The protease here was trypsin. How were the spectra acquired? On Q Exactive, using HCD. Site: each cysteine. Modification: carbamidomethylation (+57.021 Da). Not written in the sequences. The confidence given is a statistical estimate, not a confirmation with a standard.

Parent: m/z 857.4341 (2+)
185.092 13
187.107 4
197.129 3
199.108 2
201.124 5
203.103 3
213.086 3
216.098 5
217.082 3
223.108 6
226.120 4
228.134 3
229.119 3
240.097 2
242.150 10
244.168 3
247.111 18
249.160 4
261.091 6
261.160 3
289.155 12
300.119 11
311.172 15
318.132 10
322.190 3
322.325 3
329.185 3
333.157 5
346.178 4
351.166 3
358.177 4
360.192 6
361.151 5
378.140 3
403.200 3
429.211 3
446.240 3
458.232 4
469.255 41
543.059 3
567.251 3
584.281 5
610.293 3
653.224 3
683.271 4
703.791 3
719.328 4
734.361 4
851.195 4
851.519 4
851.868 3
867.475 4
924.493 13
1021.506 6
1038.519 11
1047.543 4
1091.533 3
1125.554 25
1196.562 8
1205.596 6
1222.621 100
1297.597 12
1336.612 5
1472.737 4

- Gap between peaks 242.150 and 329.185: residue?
  The step is 87.035; serine (S) has residue mass 87.032 and matches it.

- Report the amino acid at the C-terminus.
  R (arginine).

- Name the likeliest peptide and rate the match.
  * LGASYPSNGGIIDFFR, probability 99%

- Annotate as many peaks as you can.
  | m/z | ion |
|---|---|
| 185.092 | internal PS |
| 201.124 | internal ID-CO |
| 216.098 | internal GAS |
| 228.134 | internal GGI |
| 229.119 | internal ID |
| 242.150 | b3 |
| 311.172 | b4-H2O |
| 322.190 | y2 |
| 329.185 | b4 |
| 469.255 | y3 |
| 567.251 | y4-NH3 |
| 584.281 | y4 |
| 867.475 | y7 |
| 924.493 | y8 |
| 1021.506 | y9-NH3 |
| 1038.519 | y9 |
| 1125.554 | y10 |
| 1205.596 | y11-NH3 |
| 1222.621 | y11 |
| 1472.737 | y13 |

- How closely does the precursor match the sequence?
  Theory gives m/z 857.4334; the error is then +0.8 ppm.